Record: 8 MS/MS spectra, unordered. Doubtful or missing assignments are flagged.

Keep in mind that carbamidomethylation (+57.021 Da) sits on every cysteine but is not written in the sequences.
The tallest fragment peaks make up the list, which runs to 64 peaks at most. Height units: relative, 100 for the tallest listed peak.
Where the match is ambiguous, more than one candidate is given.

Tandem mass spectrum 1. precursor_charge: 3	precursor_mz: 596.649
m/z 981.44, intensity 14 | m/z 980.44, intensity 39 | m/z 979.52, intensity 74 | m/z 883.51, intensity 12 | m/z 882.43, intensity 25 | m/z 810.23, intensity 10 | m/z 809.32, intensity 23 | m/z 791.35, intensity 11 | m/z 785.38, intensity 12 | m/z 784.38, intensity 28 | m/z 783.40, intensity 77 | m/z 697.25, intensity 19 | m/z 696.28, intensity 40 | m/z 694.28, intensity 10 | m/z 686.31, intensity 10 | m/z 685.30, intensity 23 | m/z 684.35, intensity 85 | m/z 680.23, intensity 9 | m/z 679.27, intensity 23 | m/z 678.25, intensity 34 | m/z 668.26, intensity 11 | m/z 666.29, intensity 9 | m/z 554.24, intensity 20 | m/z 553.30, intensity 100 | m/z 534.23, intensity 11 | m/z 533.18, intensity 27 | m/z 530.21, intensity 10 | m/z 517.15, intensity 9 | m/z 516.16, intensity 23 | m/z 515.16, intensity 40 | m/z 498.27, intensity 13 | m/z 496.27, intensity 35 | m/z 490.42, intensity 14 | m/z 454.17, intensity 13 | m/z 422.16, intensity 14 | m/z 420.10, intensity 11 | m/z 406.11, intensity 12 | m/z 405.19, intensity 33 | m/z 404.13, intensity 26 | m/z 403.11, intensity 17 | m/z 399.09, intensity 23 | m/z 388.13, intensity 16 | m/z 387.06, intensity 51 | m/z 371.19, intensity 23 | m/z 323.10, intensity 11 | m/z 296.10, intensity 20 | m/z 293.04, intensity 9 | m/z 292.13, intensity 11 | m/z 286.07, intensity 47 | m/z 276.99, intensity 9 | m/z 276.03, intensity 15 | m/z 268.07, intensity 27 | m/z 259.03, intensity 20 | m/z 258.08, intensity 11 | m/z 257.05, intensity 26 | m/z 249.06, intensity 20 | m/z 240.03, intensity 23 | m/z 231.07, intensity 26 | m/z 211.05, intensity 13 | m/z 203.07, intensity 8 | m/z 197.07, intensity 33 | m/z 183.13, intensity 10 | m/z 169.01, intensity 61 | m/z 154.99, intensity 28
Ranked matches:
- EFQQYLPVVMGPLMK[Label:13C(6)15N(2)], secure
Modifications: a heavy SILAC label on K15
Source protein: Importin-5 (IPO5, O00410)
Marked peaks: y5 = 553.30, y6 = 684.35, y7 = 783.40, y9 = 979.52, y2 = 286.07, b5 = 696.28, b4-H2O = 515.16, y9 iso1 = 980.44, y4 = 496.27, b5-H2O = 678.25, b3 = 405.19, y7 iso1 = 784.38, y1 = 154.99, b4 = 533.18, y8 = 882.43, b6 = 809.32, y6 iso1 = 685.30, y3 = 399.09, a2 = 249.06, b2-H2O = 259.03, y5 iso1 = 554.24, b5 iso1 = 697.25, y9^2+ = 490.42, b7^2+ = 454.17, y8 iso1 = 883.51, b3 iso1 = 406.11, b6-H2O = 791.35, b4 iso1 = 534.23, a5 = 668.26, b6 iso1 = 810.23, y6-H2O = 666.29

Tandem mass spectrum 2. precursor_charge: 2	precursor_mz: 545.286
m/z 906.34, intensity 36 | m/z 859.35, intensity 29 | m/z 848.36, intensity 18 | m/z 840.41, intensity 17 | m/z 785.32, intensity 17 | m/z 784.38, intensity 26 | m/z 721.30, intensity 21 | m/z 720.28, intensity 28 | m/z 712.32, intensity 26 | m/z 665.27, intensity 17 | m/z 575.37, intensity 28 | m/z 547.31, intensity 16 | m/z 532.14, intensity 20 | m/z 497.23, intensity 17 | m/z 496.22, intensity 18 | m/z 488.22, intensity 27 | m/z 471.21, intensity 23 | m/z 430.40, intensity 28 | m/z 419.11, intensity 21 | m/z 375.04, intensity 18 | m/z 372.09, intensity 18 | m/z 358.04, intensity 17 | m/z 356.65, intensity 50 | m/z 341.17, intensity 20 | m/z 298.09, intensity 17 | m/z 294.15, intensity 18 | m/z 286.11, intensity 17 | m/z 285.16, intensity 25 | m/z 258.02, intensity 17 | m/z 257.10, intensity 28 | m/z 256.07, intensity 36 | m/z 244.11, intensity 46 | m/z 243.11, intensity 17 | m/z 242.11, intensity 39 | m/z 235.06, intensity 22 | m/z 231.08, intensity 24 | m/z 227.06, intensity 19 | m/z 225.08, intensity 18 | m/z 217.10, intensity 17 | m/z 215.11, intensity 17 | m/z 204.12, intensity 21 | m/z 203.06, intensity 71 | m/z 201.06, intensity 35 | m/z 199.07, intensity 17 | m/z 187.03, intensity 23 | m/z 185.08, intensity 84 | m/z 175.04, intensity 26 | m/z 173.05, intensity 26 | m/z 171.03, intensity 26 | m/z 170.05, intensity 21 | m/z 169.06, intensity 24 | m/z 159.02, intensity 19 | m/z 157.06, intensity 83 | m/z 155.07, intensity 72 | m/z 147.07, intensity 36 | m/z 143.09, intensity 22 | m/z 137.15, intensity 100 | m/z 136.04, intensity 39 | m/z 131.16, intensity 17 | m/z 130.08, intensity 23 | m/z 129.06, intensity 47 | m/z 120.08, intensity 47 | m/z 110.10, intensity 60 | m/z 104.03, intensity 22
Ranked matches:
- VMFHSFVSK[Label:13C(6)15N(2)], secure
Modifications: a heavy SILAC label on K9
Source protein: Suppressor of SWI4 1 homolog (PPAN, Q9NQ55)
Marked peaks: y1-H2O = 137.15, y1 = 155.07, a2 = 203.06, imm H = 110.10, y6^2+ = 356.65, imm F = 120.08, y2 = 242.11, y7 = 859.35, y7^2+ = 430.40, y5 = 575.37, y4 = 488.22, y6 = 712.32, b2 = 231.08, y4-NH3 = 471.21, imm M = 104.03, y3 = 341.17, b7 = 848.36, y2-NH3 = 225.08

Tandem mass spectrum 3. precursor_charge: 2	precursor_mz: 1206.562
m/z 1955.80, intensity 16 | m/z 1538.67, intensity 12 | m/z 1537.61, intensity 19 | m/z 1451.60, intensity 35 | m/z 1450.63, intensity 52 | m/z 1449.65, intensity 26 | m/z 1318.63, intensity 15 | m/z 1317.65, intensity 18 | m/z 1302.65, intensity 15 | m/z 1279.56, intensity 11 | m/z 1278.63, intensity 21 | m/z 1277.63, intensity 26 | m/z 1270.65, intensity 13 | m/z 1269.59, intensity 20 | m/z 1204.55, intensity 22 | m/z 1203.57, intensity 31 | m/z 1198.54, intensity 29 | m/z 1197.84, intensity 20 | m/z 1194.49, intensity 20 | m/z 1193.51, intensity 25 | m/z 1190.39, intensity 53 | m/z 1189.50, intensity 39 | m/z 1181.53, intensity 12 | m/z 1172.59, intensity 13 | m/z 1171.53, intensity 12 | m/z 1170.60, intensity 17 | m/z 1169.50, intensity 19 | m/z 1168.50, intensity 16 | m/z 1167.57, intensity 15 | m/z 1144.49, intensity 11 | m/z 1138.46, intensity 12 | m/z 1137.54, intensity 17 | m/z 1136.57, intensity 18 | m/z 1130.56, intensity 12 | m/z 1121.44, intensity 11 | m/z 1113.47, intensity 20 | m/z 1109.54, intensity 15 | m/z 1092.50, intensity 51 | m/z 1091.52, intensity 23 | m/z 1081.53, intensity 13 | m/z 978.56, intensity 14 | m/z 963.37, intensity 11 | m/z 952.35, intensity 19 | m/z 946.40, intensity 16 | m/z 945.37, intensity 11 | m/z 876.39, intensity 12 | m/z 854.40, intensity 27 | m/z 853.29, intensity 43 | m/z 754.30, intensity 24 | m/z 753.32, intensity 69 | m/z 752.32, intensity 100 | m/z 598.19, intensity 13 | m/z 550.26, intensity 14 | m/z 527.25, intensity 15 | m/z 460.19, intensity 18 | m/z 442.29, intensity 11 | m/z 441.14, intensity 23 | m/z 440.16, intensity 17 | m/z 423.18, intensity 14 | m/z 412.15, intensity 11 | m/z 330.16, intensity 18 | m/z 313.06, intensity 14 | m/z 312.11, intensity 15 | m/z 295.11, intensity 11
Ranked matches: not identified

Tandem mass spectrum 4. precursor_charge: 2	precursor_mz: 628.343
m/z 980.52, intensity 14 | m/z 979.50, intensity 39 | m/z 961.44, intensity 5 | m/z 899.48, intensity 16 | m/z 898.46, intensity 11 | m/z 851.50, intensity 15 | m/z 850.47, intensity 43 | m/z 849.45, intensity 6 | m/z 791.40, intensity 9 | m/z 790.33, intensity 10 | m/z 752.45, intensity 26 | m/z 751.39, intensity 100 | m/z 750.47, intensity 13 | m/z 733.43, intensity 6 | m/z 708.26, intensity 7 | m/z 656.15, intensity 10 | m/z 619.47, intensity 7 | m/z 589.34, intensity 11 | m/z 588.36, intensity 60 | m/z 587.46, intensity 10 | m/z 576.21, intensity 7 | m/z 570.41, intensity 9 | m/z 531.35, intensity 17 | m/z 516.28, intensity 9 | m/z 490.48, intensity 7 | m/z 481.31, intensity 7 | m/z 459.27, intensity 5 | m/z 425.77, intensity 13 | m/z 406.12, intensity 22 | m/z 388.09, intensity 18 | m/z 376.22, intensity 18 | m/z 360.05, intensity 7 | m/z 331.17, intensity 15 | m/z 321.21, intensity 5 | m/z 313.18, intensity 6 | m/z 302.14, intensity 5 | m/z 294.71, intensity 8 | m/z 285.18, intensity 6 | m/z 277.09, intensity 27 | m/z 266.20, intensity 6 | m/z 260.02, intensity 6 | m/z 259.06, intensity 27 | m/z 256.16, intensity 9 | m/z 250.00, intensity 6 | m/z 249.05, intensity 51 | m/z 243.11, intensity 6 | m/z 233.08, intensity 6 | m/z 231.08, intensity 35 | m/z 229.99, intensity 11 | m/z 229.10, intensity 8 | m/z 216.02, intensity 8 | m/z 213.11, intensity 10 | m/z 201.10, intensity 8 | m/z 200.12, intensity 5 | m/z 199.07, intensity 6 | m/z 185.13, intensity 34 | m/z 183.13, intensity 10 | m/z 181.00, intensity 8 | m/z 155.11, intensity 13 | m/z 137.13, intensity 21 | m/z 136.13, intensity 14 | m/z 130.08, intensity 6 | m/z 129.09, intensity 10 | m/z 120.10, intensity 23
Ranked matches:
- EFEVYGPIK[Label:13C(6)15N(2)]R[Label:13C(6)15N(4)], secure
Modifications: a heavy SILAC label on K9 and a heavy SILAC label on R10
Source protein: U1 small nuclear ribonucleoprotein 70 kDa (SNRNP70, P08621)
Marked peaks: y6 = 751.39, y5 = 588.36, a2 = 249.05, y7 = 850.47, y8 = 979.50, y1 = 185.13, b2 = 277.09, b2-H2O = 259.06, y6 iso1 = 752.45, imm F = 120.10, b3 = 406.12, b3-H2O = 388.09, y6^2+ = 376.22, y4 = 531.35, y7 iso1 = 851.50, imm Y = 136.13, y8 iso1 = 980.52, y7^2+ = 425.77, y5 iso1 = 589.34, y5^2+ = 294.71, b6-NH3 = 708.26, prec-H2O^2+ = 619.47, y8-H2O^2+ = 481.31, y8^2+ = 490.48, y6-H2O = 733.43, y2 = 321.21, y8-H2O = 961.44

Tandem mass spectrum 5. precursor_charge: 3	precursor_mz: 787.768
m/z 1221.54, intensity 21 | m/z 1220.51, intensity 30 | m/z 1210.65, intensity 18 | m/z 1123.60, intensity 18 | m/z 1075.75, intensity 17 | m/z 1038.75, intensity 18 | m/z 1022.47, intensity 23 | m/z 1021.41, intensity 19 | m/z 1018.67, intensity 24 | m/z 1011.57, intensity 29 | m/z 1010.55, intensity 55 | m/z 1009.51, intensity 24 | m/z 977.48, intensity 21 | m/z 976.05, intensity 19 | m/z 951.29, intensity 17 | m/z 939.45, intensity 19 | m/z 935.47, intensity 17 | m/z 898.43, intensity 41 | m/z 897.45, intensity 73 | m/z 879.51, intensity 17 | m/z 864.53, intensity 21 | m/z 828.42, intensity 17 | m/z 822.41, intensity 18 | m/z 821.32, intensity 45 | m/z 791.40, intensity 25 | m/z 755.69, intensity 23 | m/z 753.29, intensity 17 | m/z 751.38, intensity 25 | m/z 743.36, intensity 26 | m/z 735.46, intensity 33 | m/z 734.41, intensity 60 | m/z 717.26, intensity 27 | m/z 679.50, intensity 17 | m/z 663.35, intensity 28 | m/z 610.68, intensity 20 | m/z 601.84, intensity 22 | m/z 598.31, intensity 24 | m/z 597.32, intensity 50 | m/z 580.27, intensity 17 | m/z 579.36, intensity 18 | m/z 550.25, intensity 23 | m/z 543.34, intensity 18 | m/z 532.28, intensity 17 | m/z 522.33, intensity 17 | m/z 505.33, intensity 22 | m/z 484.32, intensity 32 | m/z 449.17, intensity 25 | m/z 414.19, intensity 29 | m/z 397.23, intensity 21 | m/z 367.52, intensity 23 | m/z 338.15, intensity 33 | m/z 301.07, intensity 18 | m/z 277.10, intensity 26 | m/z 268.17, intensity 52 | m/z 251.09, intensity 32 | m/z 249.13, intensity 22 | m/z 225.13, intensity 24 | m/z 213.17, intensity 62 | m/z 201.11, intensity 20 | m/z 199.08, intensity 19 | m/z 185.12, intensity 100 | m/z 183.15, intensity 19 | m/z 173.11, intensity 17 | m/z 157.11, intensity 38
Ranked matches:
- LVISHLQSGSESLLYHLSELK[Label:13C(6)15N(2)], secure
Modifications: a heavy SILAC label on K21
Source protein: Anaphase-promoting complex subunit 4 (ANAPC4, Q9UJX5)
Marked peaks: a2 = 185.12, y7 = 897.45, b2 = 213.17, y6 = 734.41, y8 = 1010.55, y2 = 268.17, y5 = 597.32, y7 iso1 = 898.43, y6 iso1 = 735.46, y4 = 484.32, y8 iso1 = 1011.57, b6 = 663.35, b7 = 791.40, y7^2+ = 449.17, y18-H2O^2+ = 1009.51, y5 iso1 = 598.31, y18^2+ = 1018.67, b10 = 1022.47, b5 = 550.25, y3 = 397.23, y3^2+ = 199.08, b17^2+ = 939.45, y9 = 1123.60, b19-H2O^2+ = 1038.75, y5-H2O = 579.36, y10 = 1210.65, a5 = 522.33, b9 = 935.47, y18^3+ = 679.50, b5-H2O = 532.28

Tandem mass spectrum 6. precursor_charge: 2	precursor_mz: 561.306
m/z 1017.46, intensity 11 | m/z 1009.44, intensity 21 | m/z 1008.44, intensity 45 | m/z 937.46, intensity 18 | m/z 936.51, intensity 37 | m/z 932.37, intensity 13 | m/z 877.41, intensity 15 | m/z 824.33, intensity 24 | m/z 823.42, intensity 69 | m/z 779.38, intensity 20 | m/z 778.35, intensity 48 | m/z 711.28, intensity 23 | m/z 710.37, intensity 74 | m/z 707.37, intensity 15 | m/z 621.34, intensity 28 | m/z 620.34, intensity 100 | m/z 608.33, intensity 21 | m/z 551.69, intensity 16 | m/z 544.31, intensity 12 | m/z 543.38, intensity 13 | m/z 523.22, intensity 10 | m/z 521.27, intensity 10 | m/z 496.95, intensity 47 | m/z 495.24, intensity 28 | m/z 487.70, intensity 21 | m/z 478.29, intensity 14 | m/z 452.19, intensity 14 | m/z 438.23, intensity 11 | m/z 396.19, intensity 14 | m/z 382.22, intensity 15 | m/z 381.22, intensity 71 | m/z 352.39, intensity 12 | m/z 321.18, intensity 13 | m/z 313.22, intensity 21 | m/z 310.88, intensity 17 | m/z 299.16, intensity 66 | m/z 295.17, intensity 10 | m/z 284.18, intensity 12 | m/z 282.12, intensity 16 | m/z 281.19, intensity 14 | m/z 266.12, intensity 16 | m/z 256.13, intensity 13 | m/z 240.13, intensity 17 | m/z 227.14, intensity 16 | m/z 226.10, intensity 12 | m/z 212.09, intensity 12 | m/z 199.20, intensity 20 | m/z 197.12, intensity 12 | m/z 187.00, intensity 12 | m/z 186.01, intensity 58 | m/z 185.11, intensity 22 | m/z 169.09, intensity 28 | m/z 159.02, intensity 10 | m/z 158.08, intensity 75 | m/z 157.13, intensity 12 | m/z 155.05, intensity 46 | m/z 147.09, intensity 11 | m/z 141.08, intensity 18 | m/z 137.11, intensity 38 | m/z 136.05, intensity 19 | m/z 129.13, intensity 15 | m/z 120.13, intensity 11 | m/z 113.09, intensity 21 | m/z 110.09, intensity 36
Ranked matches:
- NALLSQNPEK[Label:13C(6)15N(2)], secure
Modifications: a heavy SILAC label on K10
Source protein: 55 kDa erythrocyte membrane protein (MPP1, Q00013)
Marked peaks: a2 = 158.08, y6 = 710.37, y3 = 381.22, y7 = 823.42, b3 = 299.16, b2 = 186.01, y1 = 155.05, y1-H2O = 137.11, y8 = 936.51, y4 = 495.24, b2-NH3 = 169.09, y7 iso1 = 824.33, y6 iso1 = 711.28, y8 iso1 = 937.46, b3-NH3 = 282.12, y2-H2O = 266.12, y3 iso1 = 382.22, b3-H2O = 281.19, y2 = 284.18

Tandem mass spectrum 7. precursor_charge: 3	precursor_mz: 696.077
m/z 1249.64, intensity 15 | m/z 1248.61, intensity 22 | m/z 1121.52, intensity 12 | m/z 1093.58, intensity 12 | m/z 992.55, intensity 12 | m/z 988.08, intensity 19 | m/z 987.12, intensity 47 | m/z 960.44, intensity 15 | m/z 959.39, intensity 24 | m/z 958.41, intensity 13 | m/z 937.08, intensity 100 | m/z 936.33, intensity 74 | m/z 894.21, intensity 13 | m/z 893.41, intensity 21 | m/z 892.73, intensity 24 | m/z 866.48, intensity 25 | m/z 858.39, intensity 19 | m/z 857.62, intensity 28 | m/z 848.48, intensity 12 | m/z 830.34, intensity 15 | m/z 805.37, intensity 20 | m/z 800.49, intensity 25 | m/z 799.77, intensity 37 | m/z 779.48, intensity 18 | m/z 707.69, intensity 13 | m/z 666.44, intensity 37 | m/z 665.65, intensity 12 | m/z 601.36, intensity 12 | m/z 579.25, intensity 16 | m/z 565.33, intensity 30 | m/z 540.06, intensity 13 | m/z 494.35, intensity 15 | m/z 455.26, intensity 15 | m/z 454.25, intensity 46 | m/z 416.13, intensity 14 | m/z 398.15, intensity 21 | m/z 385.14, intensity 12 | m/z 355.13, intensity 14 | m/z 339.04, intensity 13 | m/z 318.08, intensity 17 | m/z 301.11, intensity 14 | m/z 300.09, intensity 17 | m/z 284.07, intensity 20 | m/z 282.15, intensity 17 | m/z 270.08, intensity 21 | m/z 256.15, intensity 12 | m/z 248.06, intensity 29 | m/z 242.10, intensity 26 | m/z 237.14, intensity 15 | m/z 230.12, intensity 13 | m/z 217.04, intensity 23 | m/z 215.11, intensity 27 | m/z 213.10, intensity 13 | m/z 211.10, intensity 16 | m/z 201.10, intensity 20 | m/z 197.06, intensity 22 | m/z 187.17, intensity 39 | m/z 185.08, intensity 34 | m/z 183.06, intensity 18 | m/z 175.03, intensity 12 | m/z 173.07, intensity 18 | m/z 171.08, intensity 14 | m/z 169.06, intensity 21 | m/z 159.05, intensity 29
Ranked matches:
- LTSADALR[Label:13C(6)15N(4)]PSVVSITGPLIR[Label:13C(6)15N(4)], secure
Modifications: a heavy SILAC label on R8 and a heavy SILAC label on R20
Source protein: Stalled ribosome sensor GCN1 (GCN1, Q92616)
Marked peaks: y18^2+ = 936.33, y19^2+ = 987.12, a2 = 187.17, y6 = 666.44, y15^2+ = 799.77, y1 = 185.08, y5 = 565.33, y16^2+ = 857.62, b2 = 215.11, y8 = 866.48, y12 = 1248.61, b2-H2O = 197.06, y7 = 779.48, y12 iso1 = 1249.64, b4-H2O = 355.13, b11 = 1121.52, y8-H2O or y16-H2O^2+ = 848.48

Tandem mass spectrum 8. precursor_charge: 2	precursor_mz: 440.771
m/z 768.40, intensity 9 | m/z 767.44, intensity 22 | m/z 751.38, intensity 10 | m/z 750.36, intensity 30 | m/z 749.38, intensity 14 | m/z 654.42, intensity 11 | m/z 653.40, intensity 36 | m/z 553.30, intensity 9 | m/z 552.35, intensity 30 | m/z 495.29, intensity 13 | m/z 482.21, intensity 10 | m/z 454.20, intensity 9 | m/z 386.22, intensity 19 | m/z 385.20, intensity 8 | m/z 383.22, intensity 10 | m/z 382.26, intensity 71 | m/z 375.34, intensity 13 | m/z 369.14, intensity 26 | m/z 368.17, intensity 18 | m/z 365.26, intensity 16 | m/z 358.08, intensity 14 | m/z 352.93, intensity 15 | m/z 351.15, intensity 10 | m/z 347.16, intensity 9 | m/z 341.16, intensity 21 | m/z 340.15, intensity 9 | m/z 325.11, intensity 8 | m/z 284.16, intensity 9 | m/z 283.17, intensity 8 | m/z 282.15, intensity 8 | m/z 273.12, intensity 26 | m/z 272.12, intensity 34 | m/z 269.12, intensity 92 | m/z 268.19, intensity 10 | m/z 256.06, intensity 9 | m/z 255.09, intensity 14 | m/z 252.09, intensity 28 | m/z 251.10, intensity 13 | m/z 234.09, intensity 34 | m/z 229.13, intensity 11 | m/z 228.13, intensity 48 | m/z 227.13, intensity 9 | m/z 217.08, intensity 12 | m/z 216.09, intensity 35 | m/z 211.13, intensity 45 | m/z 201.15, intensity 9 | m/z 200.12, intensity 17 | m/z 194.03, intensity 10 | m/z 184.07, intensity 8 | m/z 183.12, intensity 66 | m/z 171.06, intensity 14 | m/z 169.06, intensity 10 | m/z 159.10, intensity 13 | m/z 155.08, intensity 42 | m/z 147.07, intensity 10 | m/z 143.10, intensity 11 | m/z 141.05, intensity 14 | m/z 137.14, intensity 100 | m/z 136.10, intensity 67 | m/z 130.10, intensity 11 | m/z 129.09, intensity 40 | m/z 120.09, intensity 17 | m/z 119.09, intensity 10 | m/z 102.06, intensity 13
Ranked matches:
- LNTGILNK[Label:13C(6)15N(2)], secure
Modifications: a heavy SILAC label on K8
Source protein: DNA topoisomerase 1 (TOP1, P11387)
Marked peaks: y1-H2O = 137.14, y2 = 269.12, y3 = 382.26, b2 = 228.13, b2-NH3 = 211.13, y1 = 155.08, y6 = 653.40, y5 = 552.35, y2-NH3 = 252.09, b4-NH3 = 369.14, y7 = 767.44, b4 = 386.22, b4-H2O = 368.17, a2 = 200.12, y3-NH3 = 365.26, y4 = 495.29, y6 iso1 = 654.42, y3 iso1 = 383.22, b5-NH3 = 482.21, y7 iso1 = 768.40, y5 iso1 = 553.30

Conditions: The biological source of the sample is Homo sapiens. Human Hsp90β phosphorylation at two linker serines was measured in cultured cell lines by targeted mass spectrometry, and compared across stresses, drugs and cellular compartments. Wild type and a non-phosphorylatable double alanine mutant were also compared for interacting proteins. Mass spectrometer used: Orbitrap Fusion. Fragment tolerance: 0.5 m/z.